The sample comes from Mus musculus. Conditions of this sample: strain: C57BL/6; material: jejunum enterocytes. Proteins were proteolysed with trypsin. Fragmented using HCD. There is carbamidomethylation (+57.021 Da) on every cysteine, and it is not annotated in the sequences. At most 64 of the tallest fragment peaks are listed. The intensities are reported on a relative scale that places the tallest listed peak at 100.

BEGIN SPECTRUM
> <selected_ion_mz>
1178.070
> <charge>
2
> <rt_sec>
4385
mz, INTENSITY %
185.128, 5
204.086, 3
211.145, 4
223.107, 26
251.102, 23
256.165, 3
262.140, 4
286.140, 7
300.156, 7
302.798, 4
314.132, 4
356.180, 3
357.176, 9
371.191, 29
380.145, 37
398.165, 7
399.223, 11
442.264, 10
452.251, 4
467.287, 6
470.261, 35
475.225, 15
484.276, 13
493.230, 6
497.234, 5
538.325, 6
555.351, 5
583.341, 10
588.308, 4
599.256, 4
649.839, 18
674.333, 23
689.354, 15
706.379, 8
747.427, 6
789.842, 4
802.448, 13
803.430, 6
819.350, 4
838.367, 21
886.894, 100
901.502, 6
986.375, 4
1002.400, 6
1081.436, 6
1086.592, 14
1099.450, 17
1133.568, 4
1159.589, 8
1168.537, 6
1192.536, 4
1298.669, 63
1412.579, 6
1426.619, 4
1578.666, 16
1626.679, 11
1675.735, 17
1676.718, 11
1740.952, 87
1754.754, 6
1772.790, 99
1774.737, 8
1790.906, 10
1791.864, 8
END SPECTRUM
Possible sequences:
1. AIVDALPPPCESACSLPTDVDK [0.90]
Mods: only the fixed ones; Elemental formula: C100H163N25O36S2; Monoisotopic mass: 2354.1134 Da; Share of listed intensity explained: 41%; Cleavages seen: 9 of 21; Source protein: Inorganic pyrophosphatase (Ppa1, Q9D819); Protein positions: 261-282; Organism: Mus musculus; Residues whose order the peaks leave open: A1-I2, V3-D4, P9-E11, S12-L16, P17-V20, D21-K22
Assigned peaks: 262.140 y_2; 674.333 y_6; 1192.536 y_11; 1578.666 y_14; 789.842 y_14(2+); 1675.735 y_15; 838.367 y_15(2+); 1772.790 y_16; 886.894 y_16(2+); 185.128 b_2; 399.223 b_4; 470.261 b_5; 583.341 b_6; 1754.754 y_16-H2O; 452.251 b_5-H2O; 442.264 a_5; 555.351 a_6; 286.140 VDA internal; 300.156 DAL internal; 314.132 PTD internal